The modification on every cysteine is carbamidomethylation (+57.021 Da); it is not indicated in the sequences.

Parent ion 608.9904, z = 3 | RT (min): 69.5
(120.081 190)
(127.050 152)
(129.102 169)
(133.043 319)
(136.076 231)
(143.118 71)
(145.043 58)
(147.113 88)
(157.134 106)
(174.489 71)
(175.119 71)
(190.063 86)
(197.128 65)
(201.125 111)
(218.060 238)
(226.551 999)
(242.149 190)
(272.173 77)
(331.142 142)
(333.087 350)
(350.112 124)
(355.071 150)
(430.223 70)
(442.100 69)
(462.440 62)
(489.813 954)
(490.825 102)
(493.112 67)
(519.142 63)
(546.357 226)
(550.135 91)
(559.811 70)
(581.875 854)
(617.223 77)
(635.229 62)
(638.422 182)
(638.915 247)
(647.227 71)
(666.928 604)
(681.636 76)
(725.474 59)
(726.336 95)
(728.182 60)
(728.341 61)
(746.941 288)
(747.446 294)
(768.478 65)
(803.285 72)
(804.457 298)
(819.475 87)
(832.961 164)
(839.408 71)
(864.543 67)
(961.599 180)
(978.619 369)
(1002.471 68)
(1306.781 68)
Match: CGDCGIALPGVIALRPR
Certainty: high, 99%
PTMs: only the fixed ones
Mass error: -0.3 ppm
Explained intensity: 59%
Bond coverage: 11 of 16
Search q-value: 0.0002
Protein match: Ribosomal protein L34e (FOMPIDRAFT_1025397, S8DUW6)
Protein positions: 44-60
Measured neutral mass: 1823.949 Da
Residues the ladder does not order: P9-V11, I12-R15
Labelled peaks: y1 = 175.12 | y2 = 272.17 | y6 = 725.47 | y9 = 978.62 | y9++ = 489.81 | y10++ = 546.36 | y11++ = 581.88 | y12++ = 638.42 | y13++ = 666.93 | y14++ = 746.94 | y15++ = 804.46 | y16++ = 832.96 | b2 = 218.06 | b3 = 333.09 | b4 = 493.11 | b5 = 550.14 | y8-NH3 = 864.54 | y9-NH3 = 961.60 | a1 = 133.04 | a2 = 190.06 | internal GIA = 242.15 | internal CGI = 331.14 | y14++ iso1 = 747.45

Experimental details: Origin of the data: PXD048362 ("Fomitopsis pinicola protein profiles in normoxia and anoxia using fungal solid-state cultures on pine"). The specimen is from Fomitopsis pinicola. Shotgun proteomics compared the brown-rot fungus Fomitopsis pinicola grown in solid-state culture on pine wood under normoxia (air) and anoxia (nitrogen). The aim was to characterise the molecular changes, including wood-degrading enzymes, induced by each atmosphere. Protease for the digest: trypsin. MS/MS acquired on Orbitrap Exploris 480.